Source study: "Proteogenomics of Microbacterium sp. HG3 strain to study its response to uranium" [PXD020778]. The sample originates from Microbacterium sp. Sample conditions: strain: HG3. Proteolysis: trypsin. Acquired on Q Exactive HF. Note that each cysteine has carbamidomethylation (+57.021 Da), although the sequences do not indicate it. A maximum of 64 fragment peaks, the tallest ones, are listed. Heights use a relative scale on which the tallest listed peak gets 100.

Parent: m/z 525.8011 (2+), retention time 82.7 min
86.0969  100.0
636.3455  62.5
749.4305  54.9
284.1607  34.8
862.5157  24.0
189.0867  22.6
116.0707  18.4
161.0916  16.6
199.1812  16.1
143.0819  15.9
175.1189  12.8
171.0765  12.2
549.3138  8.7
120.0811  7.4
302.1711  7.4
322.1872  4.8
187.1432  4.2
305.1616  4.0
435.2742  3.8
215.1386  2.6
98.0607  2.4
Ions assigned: 86.0969 = immonium L/I, 636.3455 = y5, 749.4305 = y6, 284.1607 = b3-H2O, 862.5157 = y7, 189.0867 = b2, 161.0916 = a2, 175.1189 = y1, 171.0765 = b2-H2O, 549.3138 = y4, 120.0811 = immonium F, 302.1711 = b3, 322.1872 = y2, 187.1432 = int. TL-CO, 305.1616 = y2-NH3, 435.2742 = y3, 215.1386 = int. TL
Possible identities:
1. STLLSNLFR, confident
Mods: none
Chemical formula: C47H79N13O14
Calculated monoisotopic mass: 1049.5869 Da
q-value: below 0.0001
Observed mass: 1049.588 Da